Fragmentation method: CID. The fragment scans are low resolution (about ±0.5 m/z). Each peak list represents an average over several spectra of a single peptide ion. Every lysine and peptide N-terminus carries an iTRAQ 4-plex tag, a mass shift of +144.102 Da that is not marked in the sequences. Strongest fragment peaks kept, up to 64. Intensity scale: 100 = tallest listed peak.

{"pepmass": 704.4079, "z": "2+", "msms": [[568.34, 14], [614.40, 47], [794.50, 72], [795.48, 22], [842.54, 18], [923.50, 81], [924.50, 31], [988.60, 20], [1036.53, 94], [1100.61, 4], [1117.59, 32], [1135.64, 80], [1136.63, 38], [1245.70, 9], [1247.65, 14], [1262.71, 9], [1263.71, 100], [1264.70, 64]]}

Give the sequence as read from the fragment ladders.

For the precursor at m/z 704.4079 in charge state 2+, the neutral mass is 1406.801 Da.

The y ladder begins at 19.018 (water plus a proton) and is read from the C-terminus:
y ion 794.50: +775.48 = an open gap
y ion 923.50: +129.00 = E
y ion 1036.53: +113.03 = L/I
y ion 1135.64: +99.11 = V
Difference between MH+ and the last y ion: 272.17 = Q with the terminal +144.10

Beginning at a proton (1.007), read the b ions from the N-terminus:
b ion 614.40: +613.39 = an open gap
b ion 988.60: +374.20 = an open gap
b ion 1117.59: +128.99 = E
From: last b ion; to: whole peptide (MH+ - H2O); difference: 272.21 = K(+144.10)

Reading, N- to C-terminus: QVLE<374.20>EK (unresolved stretches are given as masses). L is written for L/I.

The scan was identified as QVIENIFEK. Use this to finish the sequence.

- NIF: calculated 374.195, observed 374.20
Its calculated mass is 1406.801 Da, and the precursor gives 1406.801.

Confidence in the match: 99%
Fragment ions: 794.50 is y5, 923.50 is y6, 1036.53 is y7, 1135.64 is y8, 568.34 is y8^2, 614.40 is b4, 988.60 is b7, 1117.59 is b8, 1100.61 is b8-17, 795.48 is y5 isotope, 924.50 is y6 isotope, 1136.63 is y8 isotope